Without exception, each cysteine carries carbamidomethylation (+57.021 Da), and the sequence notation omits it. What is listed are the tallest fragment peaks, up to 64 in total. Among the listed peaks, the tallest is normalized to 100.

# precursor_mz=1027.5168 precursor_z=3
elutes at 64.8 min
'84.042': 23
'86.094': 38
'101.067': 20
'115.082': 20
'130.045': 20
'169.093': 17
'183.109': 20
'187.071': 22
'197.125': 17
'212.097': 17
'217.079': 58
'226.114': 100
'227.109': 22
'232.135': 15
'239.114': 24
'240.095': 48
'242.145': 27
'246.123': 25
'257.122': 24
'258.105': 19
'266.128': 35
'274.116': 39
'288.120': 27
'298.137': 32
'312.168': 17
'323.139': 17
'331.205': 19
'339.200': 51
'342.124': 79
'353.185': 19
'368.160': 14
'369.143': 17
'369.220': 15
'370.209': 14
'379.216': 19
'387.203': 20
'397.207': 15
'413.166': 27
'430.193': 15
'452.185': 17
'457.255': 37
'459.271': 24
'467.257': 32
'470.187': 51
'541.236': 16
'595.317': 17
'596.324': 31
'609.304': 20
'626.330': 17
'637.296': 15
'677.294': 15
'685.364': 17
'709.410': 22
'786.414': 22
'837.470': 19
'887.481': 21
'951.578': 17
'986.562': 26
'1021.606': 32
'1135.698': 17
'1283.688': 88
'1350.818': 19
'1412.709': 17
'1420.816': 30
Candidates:
  ICLFTLSDDGFLSAQEPAEVTTVEGAGPR (good)
Monoisotopic mass: 3079.4808 Da
Mass error: +15.5 ppm
Bonds covered: 9 of 28
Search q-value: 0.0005
Observed mass: 3079.529 Da
Order not shown by the fragments: I1-C2, F4-Q15, P17-E19, V23-E24, G25-R29
Peak annotations: {"1283.688": "y13", "240.095": "EGA-H2O internal", "274.116": "b2", "86.094": "imm. L/I", "457.255": "y5", "298.137": "EPA internal", "986.562": "y10", "246.123": "a2", "786.414": "y8", "887.481": "y9", "387.203": "b3", "258.105": "EGA internal", "1412.709": "y14", "312.168": "y3-NH3", "685.364": "y7", "397.207": "PAEV internal"}

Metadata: Digested with trypsin.